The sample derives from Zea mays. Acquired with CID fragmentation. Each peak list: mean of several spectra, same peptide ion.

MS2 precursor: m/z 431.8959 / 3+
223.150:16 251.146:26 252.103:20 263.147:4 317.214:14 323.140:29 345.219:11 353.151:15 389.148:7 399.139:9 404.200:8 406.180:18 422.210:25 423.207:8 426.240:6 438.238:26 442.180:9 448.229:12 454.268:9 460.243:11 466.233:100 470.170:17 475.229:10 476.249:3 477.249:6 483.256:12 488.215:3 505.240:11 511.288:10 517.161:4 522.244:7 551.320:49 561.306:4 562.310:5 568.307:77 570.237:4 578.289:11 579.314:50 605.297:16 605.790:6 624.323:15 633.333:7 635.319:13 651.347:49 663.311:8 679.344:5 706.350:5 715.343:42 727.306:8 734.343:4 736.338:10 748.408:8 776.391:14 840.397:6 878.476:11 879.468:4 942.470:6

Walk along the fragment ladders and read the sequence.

The precursor at m/z 431.8959, charge 3+, has a neutral mass of 1292.666 Da.

y series, reading in from the C-terminus, initial value water plus a proton (19.018):
y 317.214: +298.196 = a gap that this step does not resolve
y 454.268: +137.054 = H
y 511.288: +57.020 = G
y 568.307: +57.019 = G
y 715.343: +147.036 = M(+15.99)
y 942.470: +227.127 = tentatively A + R, or L/I + N, or Q + V, order unknown
The last y ion falls 351.20 short of MH+, which corresponds to a gap that this step does not resolve

b fragments, read from the N-terminus, starting with one proton (1.007):
b2 251.146: +250.139 = tentatively H + L/I, order unknown
b 466.233: +215.087 = tentatively N + T, or Q + S, order unknown
b 579.314: +113.081 = L/I
b 840.397: +261.083 = tentatively M(+15.99) + N, order unknown

The complement of y 942.470 lies 101.06 from b 251.146: T
The complement of y 942.470 lies 114.02 from b 466.233: a gap that this step does not resolve

These steps get as far as <gap 250.139>T<gap 114.02>LM(ox)GGH<gap 298.196>, leaving the gaps open. L stands for leucine or isoleucine, which have the same mass.

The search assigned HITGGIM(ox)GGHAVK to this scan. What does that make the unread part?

Gap 250.139 -> HI (250.143)
Gap 114.02 -> GG (114.043)
Gap 298.196 -> AVK (298.200)
Peptide mass: 1292.666 Da (calculated).

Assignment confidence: 99%
Peak labels:
  466.233 b5
  568.307 y6
  579.314 b6
  651.347 y7-CH4SO
  551.320 a6
  715.343 y7
  323.140 int(GGHA)
  251.146 b2
  438.238 a5
  252.103 int(GGH)
  223.150 a2
  776.391 b9-CH4SO
  317.214 y3
  448.229 b5-H2O
  878.476 y10-CH4SO
  511.288 y5
  399.139 int(M(ox)GGH)
  454.268 y4
  840.397 b9
  942.470 y10
  561.306 b6-H2O
  879.468 y10-CH4SO 13C